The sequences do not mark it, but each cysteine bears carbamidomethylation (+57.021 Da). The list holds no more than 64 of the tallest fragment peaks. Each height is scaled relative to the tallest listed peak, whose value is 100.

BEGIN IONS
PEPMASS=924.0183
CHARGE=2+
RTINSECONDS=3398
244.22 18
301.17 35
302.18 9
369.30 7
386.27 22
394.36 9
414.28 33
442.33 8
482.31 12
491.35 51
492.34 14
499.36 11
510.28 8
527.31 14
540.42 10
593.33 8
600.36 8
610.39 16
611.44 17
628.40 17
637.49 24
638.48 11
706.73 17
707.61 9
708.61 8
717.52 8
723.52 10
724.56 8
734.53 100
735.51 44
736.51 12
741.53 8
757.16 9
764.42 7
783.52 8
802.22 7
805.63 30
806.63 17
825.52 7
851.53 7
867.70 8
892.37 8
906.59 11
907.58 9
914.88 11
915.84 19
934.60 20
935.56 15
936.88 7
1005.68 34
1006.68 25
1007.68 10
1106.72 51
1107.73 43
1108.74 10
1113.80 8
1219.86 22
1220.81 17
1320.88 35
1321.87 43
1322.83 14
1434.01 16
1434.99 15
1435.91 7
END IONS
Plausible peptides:
- GENILTLTAEAPPPAKPK | almost certain, 99%
PTMs: none | Theoretical neutral mass: 1846.0200 Da | Share of listed intensity explained: 68% | Backbone bonds with an ion: 12 of 17 | Protein match: Sm protein B (TGME49_300280, A0A125YHJ7) | Position in protein: 79-96
Fragment ions:
244.22,y2
301.17,b3
386.27,a4
414.28,b4
499.36,a5
510.28,b5-NH3
527.31,b5
540.42,y5
600.36,a6
610.39,b6-H2O
611.44,b6-NH3
628.40,b6
637.49,y6
638.48,y6 isotope
717.52,y7-NH3 or y14²⁺
723.52,b7-H2O
734.53,y7
735.51,y7 isotope
741.53,b7
805.63,y8
806.63,y8 isotope
825.52,b8-NH3
934.60,y9
935.56,y9 isotope
1005.68,y10
1006.68,y10 isotope
1106.72,y11
1107.73,y11 isotope
1113.80,b11
1219.86,y12
1220.81,y12 isotope
1320.88,y13
1434.01,y14
1434.99,y14 isotope

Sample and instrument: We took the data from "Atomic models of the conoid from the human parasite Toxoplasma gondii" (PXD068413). Organism: Toxoplasma gondii. The digest was prepared with trypsin. Acquired on Orbitrap Eclipse. Fragment tolerance: 0.5 m/z.